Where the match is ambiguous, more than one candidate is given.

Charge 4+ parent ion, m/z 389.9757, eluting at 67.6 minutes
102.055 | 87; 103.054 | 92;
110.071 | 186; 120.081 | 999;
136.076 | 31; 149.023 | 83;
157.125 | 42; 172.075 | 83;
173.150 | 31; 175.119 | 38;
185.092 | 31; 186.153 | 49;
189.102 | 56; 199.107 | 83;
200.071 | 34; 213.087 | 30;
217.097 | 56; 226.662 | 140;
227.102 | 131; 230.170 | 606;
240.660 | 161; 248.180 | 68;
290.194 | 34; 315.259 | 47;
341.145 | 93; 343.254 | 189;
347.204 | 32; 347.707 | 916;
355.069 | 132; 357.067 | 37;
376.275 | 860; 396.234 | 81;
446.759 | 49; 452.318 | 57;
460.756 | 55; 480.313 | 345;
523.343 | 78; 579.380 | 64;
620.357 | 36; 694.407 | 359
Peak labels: 102.055 (imm. E); 110.071 (imm. H); 120.081 (imm. F); 185.092 (internal DP-CO); 199.107 (internal PE-CO); 213.087 (internal DP); 227.102 (internal PE); 230.170 (cleaved tag); 240.660 (b2(2+)); 290.194 (b3(2+)); 315.259 (a1); 341.145 (internal PEN); 343.254 (b1); 347.707 (b4(2+)); 376.275 (y1); 396.234 (b5(2+)); 452.318 (a2); 460.756 (b6(2+)); 480.313 (b2); 523.343 (y2); 579.380 (b3); 620.357 (y3-NH3); 694.407 (b4)
Proposed peptides: {"(+229.16)-LHVDPENFK(+229.16)": "99%"}
PTMs: a TMT 6/10/11-plex tag on the N-terminus and a TMT 6/10/11-plex tag on K9
Molecular formula: C66[13C]8H115N15[15N]2O19
Theoretical neutral mass: 1555.8764 Da
Bonds covered: 8 of 8
Neutral mass: 1555.874 Da
Residues the ladder does not order: none

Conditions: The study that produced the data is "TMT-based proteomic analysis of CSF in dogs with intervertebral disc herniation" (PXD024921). The sample analysed here came from Canis lupus familiaris. Sample details: material: cerebrospinal fluid; multiplexed groups: intervertebral disc herniation and healthy control, with pooled internal standard. The protein sample was treated with trypsin for digestion. Instrument: Q Exactive Plus.